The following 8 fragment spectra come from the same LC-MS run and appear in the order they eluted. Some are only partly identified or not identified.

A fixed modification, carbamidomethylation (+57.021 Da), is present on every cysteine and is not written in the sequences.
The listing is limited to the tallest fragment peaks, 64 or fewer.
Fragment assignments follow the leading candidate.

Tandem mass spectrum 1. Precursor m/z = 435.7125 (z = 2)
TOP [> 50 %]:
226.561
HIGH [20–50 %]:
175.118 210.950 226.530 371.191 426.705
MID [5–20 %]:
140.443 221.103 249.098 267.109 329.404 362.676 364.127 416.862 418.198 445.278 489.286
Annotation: y1 +R = 175.118; y4 +ASR = 489.286; y6^2+ +HD = 371.191; b2 +EH = 267.109; y6-NH3^2+ = 362.676; b2-H2O = 249.098; b3-H2O = 364.127; precursor-H2O^2+ = 426.705
Best hit: EHDASRR (confidence 75%)

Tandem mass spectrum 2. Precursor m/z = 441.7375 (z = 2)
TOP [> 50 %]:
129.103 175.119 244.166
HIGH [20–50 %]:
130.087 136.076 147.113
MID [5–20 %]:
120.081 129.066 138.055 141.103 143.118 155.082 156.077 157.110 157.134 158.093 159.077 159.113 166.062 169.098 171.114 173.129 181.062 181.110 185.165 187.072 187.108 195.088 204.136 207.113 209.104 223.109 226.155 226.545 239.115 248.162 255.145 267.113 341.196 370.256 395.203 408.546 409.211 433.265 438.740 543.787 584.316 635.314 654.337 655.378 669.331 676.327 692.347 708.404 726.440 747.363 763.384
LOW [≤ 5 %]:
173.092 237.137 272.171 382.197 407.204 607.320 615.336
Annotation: no ion series assigned
Best hit: unassigned

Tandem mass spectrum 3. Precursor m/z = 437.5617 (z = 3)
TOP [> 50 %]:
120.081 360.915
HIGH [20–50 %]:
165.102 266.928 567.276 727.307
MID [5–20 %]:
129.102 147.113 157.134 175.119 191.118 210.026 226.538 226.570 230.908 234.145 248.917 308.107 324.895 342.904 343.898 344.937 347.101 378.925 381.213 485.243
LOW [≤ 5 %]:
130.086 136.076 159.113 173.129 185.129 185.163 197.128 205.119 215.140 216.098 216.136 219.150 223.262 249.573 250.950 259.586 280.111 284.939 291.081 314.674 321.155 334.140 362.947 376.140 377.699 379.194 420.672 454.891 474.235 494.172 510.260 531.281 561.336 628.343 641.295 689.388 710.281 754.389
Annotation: y1 +R = 175.119; y5 = 641.295; y5^2+ = 321.155; y6 +I = 754.389; y6^2+ = 377.699; y8^2+ +SQ = 485.243; a2 = 215.140
Best hit: ELVSQIHEEAR (confidence 40%)
Likely also present: FCGEFSK, 2+, precursor 437.69. Ions: y1 = 147.113; y2 = 234.145; b2 = 308.107; y3 = 381.213; b4 = 494.172; y4 = 510.260; y5 = 567.276; y6 = 727.307

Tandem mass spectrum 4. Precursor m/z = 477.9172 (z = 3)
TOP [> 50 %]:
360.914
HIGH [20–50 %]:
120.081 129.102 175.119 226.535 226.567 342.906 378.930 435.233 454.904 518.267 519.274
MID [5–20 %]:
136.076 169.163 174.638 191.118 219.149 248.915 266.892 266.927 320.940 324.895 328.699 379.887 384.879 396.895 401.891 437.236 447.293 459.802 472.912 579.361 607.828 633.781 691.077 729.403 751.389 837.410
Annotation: no ion series assigned
Best hit: unknown

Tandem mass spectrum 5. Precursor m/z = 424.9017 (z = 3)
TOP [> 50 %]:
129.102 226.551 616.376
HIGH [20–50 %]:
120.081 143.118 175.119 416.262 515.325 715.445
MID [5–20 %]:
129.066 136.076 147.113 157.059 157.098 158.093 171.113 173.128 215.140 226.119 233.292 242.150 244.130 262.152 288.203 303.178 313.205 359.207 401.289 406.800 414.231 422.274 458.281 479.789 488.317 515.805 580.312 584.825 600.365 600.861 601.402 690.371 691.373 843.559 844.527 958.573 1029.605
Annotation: y1 +R = 175.119; y2 +L = 288.203; y3 +L = 401.289; y4 +S = 488.317; y5 +L = 601.402; y7 +DK = 844.527; y8^2+ +A = 458.281; y9 +N = 1029.605; y1-NH3 = 158.093
Best hit: NENADKLSLLR (confidence 90%)
Modifications: none
Precursor mass error: -0.1 ppm

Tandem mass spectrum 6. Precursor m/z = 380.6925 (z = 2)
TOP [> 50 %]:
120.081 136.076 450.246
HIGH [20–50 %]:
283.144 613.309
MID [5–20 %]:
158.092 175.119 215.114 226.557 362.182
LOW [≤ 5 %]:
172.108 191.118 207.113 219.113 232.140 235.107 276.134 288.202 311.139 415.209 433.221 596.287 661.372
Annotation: no ion series assigned
Best hit: not identified

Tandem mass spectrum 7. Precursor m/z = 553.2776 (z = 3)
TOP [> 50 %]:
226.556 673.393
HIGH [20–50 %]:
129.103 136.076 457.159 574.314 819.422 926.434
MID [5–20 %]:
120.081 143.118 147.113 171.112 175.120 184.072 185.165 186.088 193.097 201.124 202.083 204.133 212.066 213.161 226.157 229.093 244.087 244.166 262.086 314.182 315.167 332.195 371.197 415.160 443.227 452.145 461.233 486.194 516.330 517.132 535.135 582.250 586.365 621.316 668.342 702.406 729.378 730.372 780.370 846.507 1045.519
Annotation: no ion series assigned
Best hit: no reliable match

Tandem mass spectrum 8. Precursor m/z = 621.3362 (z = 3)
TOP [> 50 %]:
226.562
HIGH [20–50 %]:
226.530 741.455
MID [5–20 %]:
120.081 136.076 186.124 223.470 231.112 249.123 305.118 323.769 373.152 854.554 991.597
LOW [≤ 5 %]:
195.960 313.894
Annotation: y7 = 741.455; y8 +L = 854.554; y9 +H = 991.597; b3-H2O = 373.152; a2 = 249.123; Imm-F = 120.081; Imm-Y = 136.076
Best hit: EFNVAFYHLPLVSGIR (confidence 60%)

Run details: The sample was prepared from Fomitopsis pinicola. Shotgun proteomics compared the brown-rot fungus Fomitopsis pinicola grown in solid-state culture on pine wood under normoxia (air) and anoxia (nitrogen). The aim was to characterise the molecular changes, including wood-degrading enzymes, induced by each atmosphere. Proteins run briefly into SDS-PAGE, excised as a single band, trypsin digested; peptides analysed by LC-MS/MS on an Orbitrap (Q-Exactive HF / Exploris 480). Protease used: trypsin. Note that the instrument was Orbitrap Exploris 480.